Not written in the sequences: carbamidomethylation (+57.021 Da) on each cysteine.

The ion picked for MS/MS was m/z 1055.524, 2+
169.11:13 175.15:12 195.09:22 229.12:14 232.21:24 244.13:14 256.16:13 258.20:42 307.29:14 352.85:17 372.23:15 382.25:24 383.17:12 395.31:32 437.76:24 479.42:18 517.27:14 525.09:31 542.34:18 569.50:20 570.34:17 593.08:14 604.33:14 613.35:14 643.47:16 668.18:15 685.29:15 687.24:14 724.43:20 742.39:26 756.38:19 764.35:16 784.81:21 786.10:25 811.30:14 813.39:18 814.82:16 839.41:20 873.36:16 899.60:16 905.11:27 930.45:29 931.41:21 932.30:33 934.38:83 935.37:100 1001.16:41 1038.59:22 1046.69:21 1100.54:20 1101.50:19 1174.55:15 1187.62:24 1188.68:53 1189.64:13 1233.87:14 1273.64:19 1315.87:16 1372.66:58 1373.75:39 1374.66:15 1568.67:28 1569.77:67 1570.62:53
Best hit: AADLGNPVGQSGLGMAYLYGR
How sure: secure, 99%
Elemental formula: C92H144N26O29S; Calculated mass: 2109.0313 Da; Explained intensity: 27%; From protein: Protein sel-1 homolog 1 (sel1l, Q5RIK6); Protein positions: 424-444; Protein's organism: Danio rerio; Measured neutral mass: 2109.033 Da; Order taken from the database: A1-D3, L4-N6, P7-V8, G9-Q10, G12-L13, A16-L18
What each peak is:
* 175.15 = y1
* 232.21 = y2
* 395.31 = y3
* 742.39 = y6
* 873.36 = y7
* 930.45 = y8
* 1100.54 = y10
* 1187.62 = y11
* 1372.66 = y13
* 1568.67 = y15
* 258.20 = b3
* 542.34 = b6
* 724.43 = y6-H2O
* 1046.69 = precursor-H2O++
* 931.41 = y8 iso1
* 1373.75 = y13 iso1

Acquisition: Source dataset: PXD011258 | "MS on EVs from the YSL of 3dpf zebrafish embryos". The material is from Danio rerio. Conditions of this sample: material: extracellular vesicles. Digestion was done with trypsin. Data were collected with HCD fragmentation on LTQ Orbitrap. MS2 resolution: low (0.5 m/z tolerance).